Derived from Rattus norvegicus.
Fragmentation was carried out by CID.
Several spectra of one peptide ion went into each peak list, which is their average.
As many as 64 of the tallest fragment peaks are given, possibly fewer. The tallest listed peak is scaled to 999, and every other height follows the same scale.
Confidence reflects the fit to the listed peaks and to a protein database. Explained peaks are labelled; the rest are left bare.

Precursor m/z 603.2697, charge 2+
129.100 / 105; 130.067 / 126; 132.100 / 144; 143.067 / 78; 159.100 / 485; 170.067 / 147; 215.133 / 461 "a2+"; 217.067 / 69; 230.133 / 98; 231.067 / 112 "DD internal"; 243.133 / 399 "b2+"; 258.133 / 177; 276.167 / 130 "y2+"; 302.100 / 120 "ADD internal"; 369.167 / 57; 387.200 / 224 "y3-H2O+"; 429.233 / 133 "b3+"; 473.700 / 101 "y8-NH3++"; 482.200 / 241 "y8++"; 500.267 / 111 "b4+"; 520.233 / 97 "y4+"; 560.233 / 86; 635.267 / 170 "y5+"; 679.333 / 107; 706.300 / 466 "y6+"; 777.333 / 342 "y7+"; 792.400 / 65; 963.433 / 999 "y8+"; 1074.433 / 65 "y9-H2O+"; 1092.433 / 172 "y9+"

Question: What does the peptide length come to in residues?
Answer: It has 10 residues.

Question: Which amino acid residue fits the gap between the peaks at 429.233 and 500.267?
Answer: The observed gap, 71.034, agrees with the residue mass of alanine (A), 71.037.

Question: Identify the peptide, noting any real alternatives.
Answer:
- LEWAADDEEK (0.99)